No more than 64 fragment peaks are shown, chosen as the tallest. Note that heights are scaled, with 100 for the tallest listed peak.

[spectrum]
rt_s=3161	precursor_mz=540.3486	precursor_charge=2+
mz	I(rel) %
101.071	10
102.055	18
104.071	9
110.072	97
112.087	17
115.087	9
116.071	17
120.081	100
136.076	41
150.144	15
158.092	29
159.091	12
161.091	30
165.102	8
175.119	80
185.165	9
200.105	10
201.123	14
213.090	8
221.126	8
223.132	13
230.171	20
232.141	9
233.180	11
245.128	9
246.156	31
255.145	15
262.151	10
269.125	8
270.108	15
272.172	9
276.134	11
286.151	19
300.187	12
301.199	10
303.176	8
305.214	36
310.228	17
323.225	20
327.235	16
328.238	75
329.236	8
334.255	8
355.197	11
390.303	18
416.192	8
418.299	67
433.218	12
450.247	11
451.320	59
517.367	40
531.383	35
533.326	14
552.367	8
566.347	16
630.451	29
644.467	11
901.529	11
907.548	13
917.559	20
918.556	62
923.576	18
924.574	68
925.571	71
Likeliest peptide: (+304.21)-LLVFGAR
How sure: 98%
Other candidates: none in contention
PTMs: a TMTpro tag on the N-terminus
Precursor mass error: +0.3 ppm
Bond coverage: 6 of 6
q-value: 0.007
Organism: Homo sapiens
Precursor neutral mass: 1078.683 Da
Matched peaks:
120.081 → F immonium
175.119 → y1
418.299 → b1
305.214 → intact tag
531.383 → b2
246.156 → y2
158.092 → y1-NH3
630.451 → b3
286.151 → y3-NH3
390.303 → a1
112.087 → R-NH3 immonium
433.218 → y4-NH3
276.134 → int FGA
450.247 → y4
303.176 → y3

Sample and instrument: The sample under study is from Homo sapiens. The protease used was trypsin. Setup: Q Exactive, HCD.